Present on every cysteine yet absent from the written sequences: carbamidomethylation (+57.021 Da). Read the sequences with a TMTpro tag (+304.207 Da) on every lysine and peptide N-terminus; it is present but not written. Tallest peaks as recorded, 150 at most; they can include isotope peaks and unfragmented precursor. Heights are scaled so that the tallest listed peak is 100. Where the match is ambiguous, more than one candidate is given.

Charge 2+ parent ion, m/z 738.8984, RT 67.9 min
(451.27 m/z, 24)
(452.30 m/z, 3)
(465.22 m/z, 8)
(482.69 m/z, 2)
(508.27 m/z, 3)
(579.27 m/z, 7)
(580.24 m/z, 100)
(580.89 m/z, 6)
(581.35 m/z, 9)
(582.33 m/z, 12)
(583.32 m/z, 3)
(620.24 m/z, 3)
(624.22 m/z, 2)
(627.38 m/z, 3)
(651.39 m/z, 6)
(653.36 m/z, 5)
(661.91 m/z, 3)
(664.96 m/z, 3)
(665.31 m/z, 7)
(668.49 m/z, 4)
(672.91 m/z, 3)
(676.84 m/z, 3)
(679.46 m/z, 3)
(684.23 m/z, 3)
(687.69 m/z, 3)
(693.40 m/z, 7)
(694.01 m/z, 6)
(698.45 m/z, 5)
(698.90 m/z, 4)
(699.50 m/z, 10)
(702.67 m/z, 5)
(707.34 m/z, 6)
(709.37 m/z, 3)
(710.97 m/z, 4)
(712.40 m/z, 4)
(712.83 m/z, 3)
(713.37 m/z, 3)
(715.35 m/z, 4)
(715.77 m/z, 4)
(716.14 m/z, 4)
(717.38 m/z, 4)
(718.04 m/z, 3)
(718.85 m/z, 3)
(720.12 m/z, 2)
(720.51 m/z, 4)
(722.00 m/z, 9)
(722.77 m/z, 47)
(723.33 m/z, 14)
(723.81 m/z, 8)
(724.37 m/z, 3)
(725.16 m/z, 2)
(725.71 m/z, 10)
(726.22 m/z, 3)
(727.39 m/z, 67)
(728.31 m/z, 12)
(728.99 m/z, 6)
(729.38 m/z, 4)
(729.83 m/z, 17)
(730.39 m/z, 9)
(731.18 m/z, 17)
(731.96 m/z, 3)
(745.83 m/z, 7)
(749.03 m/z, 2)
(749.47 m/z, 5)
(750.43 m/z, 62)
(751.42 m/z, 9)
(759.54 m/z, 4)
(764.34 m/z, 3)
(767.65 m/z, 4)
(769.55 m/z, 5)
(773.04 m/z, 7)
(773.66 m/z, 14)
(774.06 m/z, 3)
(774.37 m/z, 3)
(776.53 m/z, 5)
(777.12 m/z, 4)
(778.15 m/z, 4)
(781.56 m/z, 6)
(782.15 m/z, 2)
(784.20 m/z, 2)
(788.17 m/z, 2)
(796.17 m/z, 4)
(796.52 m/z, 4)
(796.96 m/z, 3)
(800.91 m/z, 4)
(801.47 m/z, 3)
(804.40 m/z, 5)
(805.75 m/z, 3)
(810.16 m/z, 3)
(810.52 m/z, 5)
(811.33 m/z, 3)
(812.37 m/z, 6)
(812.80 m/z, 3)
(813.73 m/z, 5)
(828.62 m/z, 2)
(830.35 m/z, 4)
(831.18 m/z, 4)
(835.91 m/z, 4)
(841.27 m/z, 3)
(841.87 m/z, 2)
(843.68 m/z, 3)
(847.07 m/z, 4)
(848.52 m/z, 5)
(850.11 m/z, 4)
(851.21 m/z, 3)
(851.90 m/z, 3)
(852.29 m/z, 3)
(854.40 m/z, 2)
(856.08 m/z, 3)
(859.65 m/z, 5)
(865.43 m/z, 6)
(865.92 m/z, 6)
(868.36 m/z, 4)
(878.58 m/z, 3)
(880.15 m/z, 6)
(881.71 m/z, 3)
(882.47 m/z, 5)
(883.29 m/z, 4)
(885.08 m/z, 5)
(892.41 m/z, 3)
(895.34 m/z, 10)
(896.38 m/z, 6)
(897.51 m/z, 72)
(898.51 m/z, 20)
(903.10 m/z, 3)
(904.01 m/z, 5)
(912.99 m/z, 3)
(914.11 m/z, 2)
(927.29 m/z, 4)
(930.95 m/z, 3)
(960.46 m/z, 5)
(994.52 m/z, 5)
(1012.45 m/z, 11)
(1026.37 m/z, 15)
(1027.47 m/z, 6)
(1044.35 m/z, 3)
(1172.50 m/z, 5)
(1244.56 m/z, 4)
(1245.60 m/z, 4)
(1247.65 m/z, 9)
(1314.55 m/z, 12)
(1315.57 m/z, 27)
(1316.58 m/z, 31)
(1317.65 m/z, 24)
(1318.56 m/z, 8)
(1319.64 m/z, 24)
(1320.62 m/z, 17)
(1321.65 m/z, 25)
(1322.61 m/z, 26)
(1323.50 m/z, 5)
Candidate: CDFPAMK
Conf.: 99%
Modified residues: only the fixed ones; Molecular formula: C53[13C]14H107N11[15N]4O17S2; Share of listed intensity explained: 38%; Backbone bonds with an ion: 6 of 6; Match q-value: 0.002; Order not shown by the fragments: none
Fragment matches: 451.27 is y1, 452.30 is y1 M+1, 465.22 is b1, 580.24 is b2, 582.33 is y2, 583.32 is y2 M+1, 653.36 is y3, 709.37 is b3-H2O, 727.39 is b3, 728.31 is b3 M+1, 729.83 is precursor-H2O 2+, 750.43 is y4, 751.42 is y4 M+1, 895.34 is b5, 896.38 is b5 M+1, 897.51 is y5, 898.51 is y5 M+1, 994.52 is y6-H2O, 1012.45 is y6, 1026.37 is b6, 1027.47 is b6 M+1

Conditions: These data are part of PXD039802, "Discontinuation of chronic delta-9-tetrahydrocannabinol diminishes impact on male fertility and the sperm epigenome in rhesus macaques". The sample analysed here came from Macaca mulatta. The sample: run type: fraction series; material: seminal fluid; mixed conditions: pre-THC, moderate THC, heavy THC and post-discontinuation samples plus pooled reference. Digestion of the proteins employed trypsin. The instrument used was Orbitrap Fusion. Fragment tolerance: 0.5 m/z.